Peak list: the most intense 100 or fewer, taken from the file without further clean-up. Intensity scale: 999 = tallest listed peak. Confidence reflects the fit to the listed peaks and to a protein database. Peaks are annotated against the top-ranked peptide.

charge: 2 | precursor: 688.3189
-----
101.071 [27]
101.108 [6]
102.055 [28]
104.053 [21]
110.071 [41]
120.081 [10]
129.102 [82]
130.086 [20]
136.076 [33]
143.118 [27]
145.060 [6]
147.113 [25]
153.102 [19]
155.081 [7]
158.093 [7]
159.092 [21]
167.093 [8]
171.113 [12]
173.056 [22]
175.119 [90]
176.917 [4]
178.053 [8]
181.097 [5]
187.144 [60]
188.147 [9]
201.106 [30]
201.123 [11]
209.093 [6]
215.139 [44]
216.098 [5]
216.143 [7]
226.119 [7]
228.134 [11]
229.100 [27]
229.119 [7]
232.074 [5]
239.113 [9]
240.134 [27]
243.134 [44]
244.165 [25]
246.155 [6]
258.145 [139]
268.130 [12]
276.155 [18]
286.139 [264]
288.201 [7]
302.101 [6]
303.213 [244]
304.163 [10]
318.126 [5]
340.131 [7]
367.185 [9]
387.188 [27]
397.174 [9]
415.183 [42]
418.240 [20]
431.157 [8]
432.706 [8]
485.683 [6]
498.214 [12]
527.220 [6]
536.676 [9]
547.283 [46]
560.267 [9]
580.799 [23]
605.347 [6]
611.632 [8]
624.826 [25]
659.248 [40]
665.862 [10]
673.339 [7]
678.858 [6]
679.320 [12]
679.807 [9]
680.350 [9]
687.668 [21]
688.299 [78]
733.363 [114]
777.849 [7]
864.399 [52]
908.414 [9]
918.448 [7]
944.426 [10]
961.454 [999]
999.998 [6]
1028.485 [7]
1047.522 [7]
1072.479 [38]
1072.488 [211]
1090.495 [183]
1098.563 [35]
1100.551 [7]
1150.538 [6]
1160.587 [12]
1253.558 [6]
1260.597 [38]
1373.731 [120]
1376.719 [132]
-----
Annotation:
immonium K: 101.108
immonium E: 102.055
immonium M: 104.053
int(GI-CO): 143.118
a2: 145.060
y1-NH3: 158.093
immonium W: 159.092
int(GI): 171.113
b2: 173.056
y1: 175.119
int(PM-CO): 201.106
int(IE-CO): 215.139
int(IE-CO) M+1: 216.143
int(PM): 229.100
int(IE): 243.134
a3: 258.145
b3-H2O: 268.130
b3: 286.139
y2: 303.213
int(MW): 318.126
y5++: 367.185
a4: 387.188
b4-H2O: 397.174
b4: 415.183
y3: 418.240
int(WED): 431.157
y6++: 432.706
y4: 547.283
int(PMWED): 659.248
prec-H2O++: 679.320
prec-NH3++: 679.807
y5: 733.363
y6: 864.399
y7-NH3: 944.426
y7: 961.454
y8-H2O: 1072.488
y8: 1090.495
y10: 1260.597
Candidate peptides: {"DGIEPMWEDKR": "99%"}
Theoretical neutral mass: 1374.6238 Da | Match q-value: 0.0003 | Protein match: EIF-4F 25 kDa subunit (NEMVEDRAFT_v1g196099, A7REQ6) | Protein positions: 62-72 | Protein's organism: Nematostella vectensis | Stretches of unproven order: none

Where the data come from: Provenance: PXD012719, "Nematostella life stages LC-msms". The sample is from Nematostella vectensis. Protease used: trypsin. The measurements were made on Q Exactive. Multiply charged fragments may be listed at their singly charged m/z, since the data were charge-deconvoluted.